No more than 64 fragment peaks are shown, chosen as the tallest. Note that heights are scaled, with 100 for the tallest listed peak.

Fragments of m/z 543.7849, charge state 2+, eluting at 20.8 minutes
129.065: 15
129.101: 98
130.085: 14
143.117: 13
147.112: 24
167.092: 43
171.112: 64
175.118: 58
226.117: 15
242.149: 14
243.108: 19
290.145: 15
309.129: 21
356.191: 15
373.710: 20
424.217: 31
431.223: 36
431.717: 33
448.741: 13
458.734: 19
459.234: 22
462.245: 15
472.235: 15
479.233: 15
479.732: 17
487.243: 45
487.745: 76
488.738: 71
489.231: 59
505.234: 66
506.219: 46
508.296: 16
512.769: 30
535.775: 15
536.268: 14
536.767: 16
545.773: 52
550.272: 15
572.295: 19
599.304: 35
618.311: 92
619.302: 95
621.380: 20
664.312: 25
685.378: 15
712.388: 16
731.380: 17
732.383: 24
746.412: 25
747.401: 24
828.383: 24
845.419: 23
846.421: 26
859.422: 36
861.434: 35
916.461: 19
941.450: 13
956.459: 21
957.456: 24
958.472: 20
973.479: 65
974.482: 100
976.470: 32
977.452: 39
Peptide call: IGANIH(cam)NYK
Estimated confidence: 75%
Measured neutral mass: 1085.555 Da
Assignments:
ion	m/z
y1-H2O+	129.101
y8+	973.479
b2+	171.112
y8++	487.243
y3+	424.217
y8-NH3+ isotope	957.456
y1+	147.112
y6+	845.419
y7++ isotope	459.234
y8-NH3+	956.459
y7+	916.461
internal GAN	243.108
y7++	458.734
y5+	731.380
b4+	356.191
b3+	242.149
y1-NH3+	130.085
a2+	143.117

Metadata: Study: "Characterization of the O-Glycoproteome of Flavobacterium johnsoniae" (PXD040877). Sample origin: Flavobacterium johnsoniae UW101. Experimental condition: strain: UW101; material: soluble fraction; extract: SDS-PAGE gel bands, trypsin digest. Digest: trypsin. The experiment used Orbitrap Fusion Lumos as its mass spectrometer.